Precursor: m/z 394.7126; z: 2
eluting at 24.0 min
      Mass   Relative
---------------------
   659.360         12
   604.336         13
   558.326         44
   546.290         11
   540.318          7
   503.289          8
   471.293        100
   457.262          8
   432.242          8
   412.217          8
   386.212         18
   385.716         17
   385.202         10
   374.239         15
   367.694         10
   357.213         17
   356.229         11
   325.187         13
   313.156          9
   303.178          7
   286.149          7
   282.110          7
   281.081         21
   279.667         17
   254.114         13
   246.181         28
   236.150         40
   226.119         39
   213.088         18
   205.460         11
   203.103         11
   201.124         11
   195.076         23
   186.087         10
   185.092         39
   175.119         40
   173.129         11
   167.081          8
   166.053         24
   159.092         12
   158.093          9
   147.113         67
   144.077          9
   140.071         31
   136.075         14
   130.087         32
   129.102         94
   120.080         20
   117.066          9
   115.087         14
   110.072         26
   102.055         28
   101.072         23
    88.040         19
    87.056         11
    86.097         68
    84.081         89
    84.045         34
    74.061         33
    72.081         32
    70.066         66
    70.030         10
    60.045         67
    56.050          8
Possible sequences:
* ETSPQVK (confidence 0.99)
Modified residues: none; Error: +3.9 ppm; Intensity explained: 58%; Cleavages seen: 5 of 6; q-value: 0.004; Protein's organism: Homo sapiens; Stretches of unproven order: E1-T2
Peaks accounted for:
60.045	imm. S
70.066	imm. P
72.081	imm. V
74.061	imm. T
84.045	imm. E-H2O
84.081	imm. K-NH3
101.072	imm. Q
102.055	a1
129.102	y1-H2O
130.087	y1-NH3
147.113	y1
203.103	a2
213.088	b2-H2O
236.150	y4++
246.181	y2
279.667	y5++
325.187	int PQV
356.229	y3-H2O
357.213	y3-NH3
374.239	y3
412.217	int SPQV
471.293	y4
540.318	y5-H2O
558.326	y5

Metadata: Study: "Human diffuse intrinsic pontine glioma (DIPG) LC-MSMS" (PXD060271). Organism(s): Homo sapiens. Sample details: material: cells; extract: anti-Flag immunoprecipitation. Digest: trypsin. Mass spectrometer: Q Exactive HF. Fragmentation method: HCD.